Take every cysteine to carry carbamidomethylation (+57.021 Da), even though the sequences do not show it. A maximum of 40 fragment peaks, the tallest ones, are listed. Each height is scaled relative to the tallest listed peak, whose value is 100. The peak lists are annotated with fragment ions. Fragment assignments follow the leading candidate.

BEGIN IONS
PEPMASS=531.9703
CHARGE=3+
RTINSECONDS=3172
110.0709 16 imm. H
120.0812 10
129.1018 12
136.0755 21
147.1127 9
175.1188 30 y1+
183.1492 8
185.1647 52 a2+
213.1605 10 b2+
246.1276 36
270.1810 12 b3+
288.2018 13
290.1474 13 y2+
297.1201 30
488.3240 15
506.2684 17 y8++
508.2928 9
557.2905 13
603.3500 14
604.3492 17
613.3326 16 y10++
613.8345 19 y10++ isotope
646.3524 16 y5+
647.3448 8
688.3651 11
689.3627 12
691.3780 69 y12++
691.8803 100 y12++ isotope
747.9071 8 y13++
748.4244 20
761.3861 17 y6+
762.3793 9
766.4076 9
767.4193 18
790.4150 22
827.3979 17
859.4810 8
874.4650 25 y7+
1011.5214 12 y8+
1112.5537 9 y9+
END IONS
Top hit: VIGVLTHLDKVEDR 0.99
PTMs: none | Chemical formula: C70H120N20O22 | Error: +0.3 ppm | Explained intensity: 56% | Cleavages seen: 11 of 13 | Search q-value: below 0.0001 | Protein match: AARP2CN (NUC121) domain-containing protein (TGME49_313830, A0A125YYP7) | Protein positions: 181-194 | Order not shown by the fragments: K10-E12

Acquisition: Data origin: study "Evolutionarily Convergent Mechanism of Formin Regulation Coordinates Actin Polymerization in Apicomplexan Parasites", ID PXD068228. Biological source: Toxoplasma gondii ME49. Sample details: strain: ME49; extract: in-gel tryptic digest. Digestion was done with trypsin. The experiment used Orbitrap Eclipse as its mass spectrometer.